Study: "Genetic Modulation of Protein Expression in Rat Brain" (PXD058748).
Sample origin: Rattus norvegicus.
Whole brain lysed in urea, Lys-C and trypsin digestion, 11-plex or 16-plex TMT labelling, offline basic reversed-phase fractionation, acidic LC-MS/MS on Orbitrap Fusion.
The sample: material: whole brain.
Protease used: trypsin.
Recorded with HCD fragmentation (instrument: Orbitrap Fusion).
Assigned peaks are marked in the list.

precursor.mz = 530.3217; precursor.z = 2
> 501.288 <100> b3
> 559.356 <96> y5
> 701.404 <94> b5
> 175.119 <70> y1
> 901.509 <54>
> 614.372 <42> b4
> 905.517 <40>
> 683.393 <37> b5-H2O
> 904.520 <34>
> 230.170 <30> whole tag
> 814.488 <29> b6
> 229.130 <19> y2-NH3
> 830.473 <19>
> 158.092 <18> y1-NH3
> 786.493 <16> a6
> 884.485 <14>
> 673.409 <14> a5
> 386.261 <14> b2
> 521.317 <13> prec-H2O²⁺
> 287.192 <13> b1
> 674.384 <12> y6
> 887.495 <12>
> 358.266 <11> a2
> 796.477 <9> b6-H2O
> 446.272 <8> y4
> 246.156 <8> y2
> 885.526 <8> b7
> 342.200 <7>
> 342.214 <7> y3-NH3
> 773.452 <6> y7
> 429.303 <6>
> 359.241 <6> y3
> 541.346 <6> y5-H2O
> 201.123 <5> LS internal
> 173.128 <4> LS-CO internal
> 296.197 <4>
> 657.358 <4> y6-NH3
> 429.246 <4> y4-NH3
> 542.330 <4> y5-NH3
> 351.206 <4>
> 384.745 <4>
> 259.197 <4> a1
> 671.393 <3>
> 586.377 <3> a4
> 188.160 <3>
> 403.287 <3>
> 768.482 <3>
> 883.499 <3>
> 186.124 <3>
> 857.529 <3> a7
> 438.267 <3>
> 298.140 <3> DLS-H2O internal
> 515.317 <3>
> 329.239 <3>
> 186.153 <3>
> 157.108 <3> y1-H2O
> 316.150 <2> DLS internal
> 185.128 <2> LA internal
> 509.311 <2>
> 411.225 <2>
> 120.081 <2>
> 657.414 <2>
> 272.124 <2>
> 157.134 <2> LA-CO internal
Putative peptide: [+229.1629]-GVDLSLAR, almost certain
Mods: a TMT 6/10/11-plex tag on the N-terminus
Share of listed intensity explained: 75%
Bonds covered: 7 of 7
Species: Rattus norvegicus
Order not fixed by the main ion series: none